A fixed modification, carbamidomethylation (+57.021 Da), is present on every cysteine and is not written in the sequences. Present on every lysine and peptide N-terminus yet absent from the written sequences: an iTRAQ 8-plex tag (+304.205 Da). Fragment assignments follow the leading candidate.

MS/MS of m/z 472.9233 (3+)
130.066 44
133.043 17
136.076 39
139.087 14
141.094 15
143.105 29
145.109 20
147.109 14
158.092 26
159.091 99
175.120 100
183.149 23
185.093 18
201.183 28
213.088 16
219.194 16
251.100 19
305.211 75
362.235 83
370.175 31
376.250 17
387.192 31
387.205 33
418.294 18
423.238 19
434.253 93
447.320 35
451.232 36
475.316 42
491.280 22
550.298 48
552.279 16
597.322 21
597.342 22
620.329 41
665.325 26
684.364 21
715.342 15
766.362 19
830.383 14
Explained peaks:
  175.120 y1 +R
  387.205 y3 +PD
  597.342 y5 +PL
  684.364 y6 +S
  434.253 b1 +E
  620.329 b2 +W
  158.092 y1-NH3
  370.175 y3-NH3
  159.091 imm W
  305.211 whole tag
Assignment: EWLSPLPDR [highly likely]
PTMs: only the fixed ones | Formula: C58[13C]7H101N16[15N]O18 | Calculated monoisotopic mass: 1415.7716 Da | Intensity explained: 41% | Bonds covered: 6 of 8 | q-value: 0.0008 | Protein: TFIIS N-terminal domain-containing protein (IWS1, A0ABI7YFD0) | Protein's organism: Felis catus | Order not fixed by the main ion series: P5-L6, P7-D8

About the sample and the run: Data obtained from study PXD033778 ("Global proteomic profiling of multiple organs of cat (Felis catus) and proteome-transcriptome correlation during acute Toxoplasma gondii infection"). Biological source: Felis catus. Conditions of this sample: time: 7 days post-infection. The protease used was trypsin. Instrument for these spectra: TripleTOF 5600.